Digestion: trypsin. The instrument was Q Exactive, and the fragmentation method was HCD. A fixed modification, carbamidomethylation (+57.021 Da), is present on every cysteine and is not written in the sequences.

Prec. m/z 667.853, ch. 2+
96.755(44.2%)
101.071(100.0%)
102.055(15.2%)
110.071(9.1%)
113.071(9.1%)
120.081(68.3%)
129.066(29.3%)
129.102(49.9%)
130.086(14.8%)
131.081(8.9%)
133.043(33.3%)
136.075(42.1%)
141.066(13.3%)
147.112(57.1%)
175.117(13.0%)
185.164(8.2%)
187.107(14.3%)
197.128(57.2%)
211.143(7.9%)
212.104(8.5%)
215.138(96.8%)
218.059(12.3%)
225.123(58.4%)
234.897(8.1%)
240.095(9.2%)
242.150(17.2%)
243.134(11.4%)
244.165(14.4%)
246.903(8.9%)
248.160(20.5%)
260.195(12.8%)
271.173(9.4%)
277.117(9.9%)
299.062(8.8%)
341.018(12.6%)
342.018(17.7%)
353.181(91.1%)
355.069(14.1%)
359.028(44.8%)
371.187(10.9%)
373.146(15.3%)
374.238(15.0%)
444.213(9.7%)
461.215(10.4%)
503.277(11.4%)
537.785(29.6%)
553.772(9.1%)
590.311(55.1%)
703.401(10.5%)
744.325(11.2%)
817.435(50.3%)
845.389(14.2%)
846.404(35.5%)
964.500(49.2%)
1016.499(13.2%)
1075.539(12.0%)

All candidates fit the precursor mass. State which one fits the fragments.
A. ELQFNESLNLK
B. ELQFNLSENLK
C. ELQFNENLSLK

B fits best.

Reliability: 99%
Peak annotations: 147.112 -> y(1), 260.195 -> y(2), 374.238 -> y(3), 503.277 -> y(4), 590.311 -> y(5), 703.401 -> y(6), 817.435 -> y(7), 964.500 -> y(8), 243.134 -> b(2), 371.187 -> b(3), 129.102 -> y(1)-H2O, 130.086 -> y(1)-NH3, 1075.539 -> y(9)-NH3, 537.785 -> y(9)-H2O 2+, 225.123 -> b(2)-H2O, 353.181 -> b(3)-H2O, 102.055 -> a(1), 215.138 -> a(2), 242.150 -> internal LQ, 101.071 -> immonium Q, 120.081 -> immonium F